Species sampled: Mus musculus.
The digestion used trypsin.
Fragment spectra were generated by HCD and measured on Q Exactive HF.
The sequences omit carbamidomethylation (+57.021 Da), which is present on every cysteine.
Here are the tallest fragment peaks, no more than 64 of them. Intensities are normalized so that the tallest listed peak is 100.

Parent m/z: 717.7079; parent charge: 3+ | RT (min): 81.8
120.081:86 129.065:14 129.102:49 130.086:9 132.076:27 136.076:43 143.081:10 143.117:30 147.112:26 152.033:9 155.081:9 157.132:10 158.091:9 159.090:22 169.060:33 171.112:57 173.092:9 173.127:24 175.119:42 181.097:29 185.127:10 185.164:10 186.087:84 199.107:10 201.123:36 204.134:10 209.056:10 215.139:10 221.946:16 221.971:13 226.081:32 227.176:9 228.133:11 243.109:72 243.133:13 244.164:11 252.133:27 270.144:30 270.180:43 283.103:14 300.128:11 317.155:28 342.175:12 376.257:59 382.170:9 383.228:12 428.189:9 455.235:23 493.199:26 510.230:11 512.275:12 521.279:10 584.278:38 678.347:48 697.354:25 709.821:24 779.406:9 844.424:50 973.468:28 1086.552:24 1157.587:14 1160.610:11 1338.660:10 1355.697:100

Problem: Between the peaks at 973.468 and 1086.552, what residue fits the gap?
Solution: The step is 113.084; leucine or isoleucine (L/I) has residue mass 113.084 and matches it.

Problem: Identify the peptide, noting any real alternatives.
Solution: GQNQVGIVPTALEFLENHGK 99%

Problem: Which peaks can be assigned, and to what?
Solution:
  120.081 imm. F
  129.102 y1-18
  130.086 y1-17
  143.117 GI-28 internal
  147.112 y1
  155.081 TA-18 internal
  157.132 AL-28 internal
  158.091 a2
  169.060 b2-17
  171.112 GI internal
  173.092 TA internal
  181.097 PT-18 internal
  185.127 AL internal
  186.087 b2
  199.107 PT internal
  204.134 y2
  215.139 LE-28 internal
  228.133 QV internal
  243.109 QN internal
  243.133 LE internal
  252.133 PTA-18 internal
  270.144 PTA internal
  270.180 VGI internal
  283.103 b3-17
  300.128 b3
  342.175 NQV internal
  383.228 PTAL internal
  428.189 b4
  455.235 y4
  510.230 b5-17
  584.278 b6
  678.347 y12^2
  697.354 b7
  779.406 b8-17
  844.424 y7
  973.468 y8
  1086.552 y9
  1157.587 y10
  1338.660 y12-17
  1355.697 y12

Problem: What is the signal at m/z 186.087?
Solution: m/z 186.087 corresponds to b2, i.e. the first 2 residues (GQ), charge 1+.